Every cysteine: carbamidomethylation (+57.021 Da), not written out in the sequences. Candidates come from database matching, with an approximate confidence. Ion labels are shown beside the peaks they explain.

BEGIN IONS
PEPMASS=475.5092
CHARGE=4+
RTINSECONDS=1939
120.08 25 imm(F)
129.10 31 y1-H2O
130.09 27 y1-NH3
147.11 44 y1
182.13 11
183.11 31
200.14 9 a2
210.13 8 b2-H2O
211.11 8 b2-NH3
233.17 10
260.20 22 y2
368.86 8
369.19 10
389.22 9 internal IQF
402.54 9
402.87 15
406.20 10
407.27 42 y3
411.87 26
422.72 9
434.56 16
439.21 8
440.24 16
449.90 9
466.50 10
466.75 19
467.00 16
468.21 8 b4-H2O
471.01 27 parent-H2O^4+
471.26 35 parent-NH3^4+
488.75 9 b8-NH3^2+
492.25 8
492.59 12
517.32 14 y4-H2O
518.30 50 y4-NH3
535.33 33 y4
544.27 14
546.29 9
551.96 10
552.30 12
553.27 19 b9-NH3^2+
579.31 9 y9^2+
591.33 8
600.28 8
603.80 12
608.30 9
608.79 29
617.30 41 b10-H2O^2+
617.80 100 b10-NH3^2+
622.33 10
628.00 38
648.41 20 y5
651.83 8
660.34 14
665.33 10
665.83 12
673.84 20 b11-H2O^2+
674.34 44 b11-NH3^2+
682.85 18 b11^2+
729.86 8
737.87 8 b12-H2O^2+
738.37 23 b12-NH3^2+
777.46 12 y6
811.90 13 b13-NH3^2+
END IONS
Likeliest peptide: QVEEKKHNEEIQFLK
Match confidence: 0.99
Competing matches: none close
Modified residues: none; Elemental formula: C84H135N23O27; Error: +9.4 ppm; Explained intensity: 61%; Backbone bonds with an ion: 7 of 14; From protein: Axonemal dynein light intermediate polypeptide 1 (DNALI1, O14645); Observed mass: 1898.008 Da

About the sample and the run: This sample is of Homo sapiens origin. Proteins were cut into peptides with trypsin. Fragmented by HCD.